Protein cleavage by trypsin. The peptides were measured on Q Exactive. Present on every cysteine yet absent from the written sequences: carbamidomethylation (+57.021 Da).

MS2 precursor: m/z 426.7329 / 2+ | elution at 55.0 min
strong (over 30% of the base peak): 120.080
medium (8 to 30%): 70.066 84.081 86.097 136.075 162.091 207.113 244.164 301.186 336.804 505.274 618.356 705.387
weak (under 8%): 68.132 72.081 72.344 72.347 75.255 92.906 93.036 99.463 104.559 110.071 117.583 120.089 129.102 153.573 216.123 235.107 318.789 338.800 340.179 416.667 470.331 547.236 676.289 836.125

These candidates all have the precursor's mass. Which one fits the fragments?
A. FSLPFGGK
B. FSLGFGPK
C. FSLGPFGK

FSLGFGPK, listed as B.

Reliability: 99%
Ions assigned:
mz,ion
70.07,immonium P
84.08,immonium K-NH3
86.10,immonium L/I
120.08,immonium F
129.10,y1-H2O
207.11,a2
235.11,b2
244.16,y2
301.19,y3
505.27,y5
618.36,y6
705.39,y7